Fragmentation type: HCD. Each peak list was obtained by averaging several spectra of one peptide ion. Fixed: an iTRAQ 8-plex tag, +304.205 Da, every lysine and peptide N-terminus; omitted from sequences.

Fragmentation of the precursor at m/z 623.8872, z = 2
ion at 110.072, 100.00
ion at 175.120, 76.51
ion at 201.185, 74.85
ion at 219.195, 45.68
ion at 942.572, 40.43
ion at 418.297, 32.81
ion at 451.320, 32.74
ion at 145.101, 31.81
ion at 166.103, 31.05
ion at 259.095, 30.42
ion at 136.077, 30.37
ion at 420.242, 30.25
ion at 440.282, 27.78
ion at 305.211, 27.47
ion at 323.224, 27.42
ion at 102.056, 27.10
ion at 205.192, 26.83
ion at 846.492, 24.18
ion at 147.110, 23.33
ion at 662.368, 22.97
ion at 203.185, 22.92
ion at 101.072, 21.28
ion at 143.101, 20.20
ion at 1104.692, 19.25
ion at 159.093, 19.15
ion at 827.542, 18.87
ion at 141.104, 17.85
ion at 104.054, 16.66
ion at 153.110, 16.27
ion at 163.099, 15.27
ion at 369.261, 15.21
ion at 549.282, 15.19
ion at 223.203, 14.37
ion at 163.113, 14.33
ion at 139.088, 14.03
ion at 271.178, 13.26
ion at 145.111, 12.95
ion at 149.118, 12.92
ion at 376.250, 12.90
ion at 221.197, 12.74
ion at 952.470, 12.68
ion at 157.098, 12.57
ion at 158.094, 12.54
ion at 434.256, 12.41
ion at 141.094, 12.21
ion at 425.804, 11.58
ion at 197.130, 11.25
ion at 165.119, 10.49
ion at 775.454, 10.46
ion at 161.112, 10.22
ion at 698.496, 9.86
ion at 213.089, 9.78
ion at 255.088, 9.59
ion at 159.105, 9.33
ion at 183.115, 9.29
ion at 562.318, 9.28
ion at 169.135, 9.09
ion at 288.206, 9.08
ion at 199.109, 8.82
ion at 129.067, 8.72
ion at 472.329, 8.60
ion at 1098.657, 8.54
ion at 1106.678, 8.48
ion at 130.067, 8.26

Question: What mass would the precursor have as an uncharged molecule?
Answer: Mass (neutral) 1245.760 Da, computed as (m/z − 1.00728) × 2.

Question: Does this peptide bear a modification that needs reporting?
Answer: No modifications to list.

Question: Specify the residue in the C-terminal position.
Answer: Arginine (R).

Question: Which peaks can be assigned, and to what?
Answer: y1 (175.120), y2 (288.206), y4 (472.329), y6 (698.496), y7 (827.542), b1 (420.242), b2 (549.282), b3 (662.368), b4 (775.454), b5 (846.492), y1-NH3 (158.094), y2-NH3 (271.178), E immonium (102.056), whole tag (305.211)

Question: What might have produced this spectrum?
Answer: DELLALIR
Est. probability: 99%

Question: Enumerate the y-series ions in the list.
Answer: y1, y2, y4, y6 and y7.

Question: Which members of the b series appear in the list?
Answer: b1, b2, b3, b4 and b5.

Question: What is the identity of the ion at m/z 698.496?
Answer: m/z 698.496 is due to y6, that is, the last 6 residues (LLALIR), charge 1+.

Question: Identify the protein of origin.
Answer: Magnesium and cobalt efflux protein CorC (corC, P0AE78), residues 35 to 42.